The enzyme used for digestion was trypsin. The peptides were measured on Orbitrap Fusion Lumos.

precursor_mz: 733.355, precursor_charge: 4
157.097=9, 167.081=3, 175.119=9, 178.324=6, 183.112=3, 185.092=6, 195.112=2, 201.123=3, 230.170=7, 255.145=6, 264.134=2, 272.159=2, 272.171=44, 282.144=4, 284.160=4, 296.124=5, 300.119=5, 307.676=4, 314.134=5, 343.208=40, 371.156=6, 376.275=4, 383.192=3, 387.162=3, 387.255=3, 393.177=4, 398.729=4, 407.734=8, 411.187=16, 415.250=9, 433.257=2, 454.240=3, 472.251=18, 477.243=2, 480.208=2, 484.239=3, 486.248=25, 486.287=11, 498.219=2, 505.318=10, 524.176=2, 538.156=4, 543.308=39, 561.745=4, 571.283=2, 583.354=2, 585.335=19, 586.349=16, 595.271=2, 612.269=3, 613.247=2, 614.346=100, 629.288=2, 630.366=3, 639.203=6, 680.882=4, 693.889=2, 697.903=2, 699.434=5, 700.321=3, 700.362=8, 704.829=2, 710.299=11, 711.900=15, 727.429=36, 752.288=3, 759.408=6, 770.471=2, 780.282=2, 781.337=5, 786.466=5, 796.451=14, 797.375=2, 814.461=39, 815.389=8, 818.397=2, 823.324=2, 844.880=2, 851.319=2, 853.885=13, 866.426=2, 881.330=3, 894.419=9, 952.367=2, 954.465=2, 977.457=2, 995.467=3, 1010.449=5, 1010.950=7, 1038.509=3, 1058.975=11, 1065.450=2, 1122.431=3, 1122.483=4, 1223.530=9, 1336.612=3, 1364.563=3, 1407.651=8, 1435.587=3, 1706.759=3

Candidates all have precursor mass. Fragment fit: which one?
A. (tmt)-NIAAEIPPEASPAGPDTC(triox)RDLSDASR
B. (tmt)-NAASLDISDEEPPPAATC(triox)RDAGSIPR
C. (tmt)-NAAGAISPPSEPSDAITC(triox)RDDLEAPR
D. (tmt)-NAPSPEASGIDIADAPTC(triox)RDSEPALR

The peptide is (tmt)-NAAGAISPPSEPSDAITC(triox)RDDLEAPR (C). Number of matched b and y ions: 1 for A, 4 for B, 24 for C and 4 for D.

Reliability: 90%
Annotation: int(SP-CO) 157.097; int(SP-H2O) 167.081; y_1 175.119; int(IS-H2O) 183.112; int(SP) 185.092; int(PP) 195.112; int(IS) 201.123; tag ion 230.170; y_2-NH3 255.145; int(SPP-H2O) 264.134; int(AIS) 272.159; y_2 272.171; int(SPP) 282.144; int(PSE-H2O) 296.124; int(PSD) 300.119; int(PSE) 314.134; y_3 343.208; int(PSDA) 371.156; int(RDD) 387.162; a_2 387.255; int(PPSE) 411.187; b_2 415.250; y_4-H2O 454.240; y_4 472.251; y_8-H2O++ 477.243; int(PSDAI) 484.239; y_8++ 486.248; b_3 486.287; int(PSEPS) 498.219; int(TC(triox)RD) 524.176; int(C(triox)RDD) 538.156; b_4 543.308; y_9++ 561.745; y_5 585.335; a_5 586.349; int(PPSEPS) 595.271; y_10++ 612.269; int(PSEPSD) 613.247; b_5 614.346; a_6 699.434; y_6 700.362; b_6 727.429; a_7 786.466; b_7-H2O 796.451; y_7-H2O 797.375; b_7 814.461; y_7 815.389; y_15-H2O++ 844.880; y_15++ 853.885; y_8-NH3 954.465; y_18++ 1010.449; y_18++ M+1 1010.950; y_19++ 1058.975; y_9 1122.483; y_10 1223.530; y_11 1336.612; y_12 1407.651; y_15 1706.759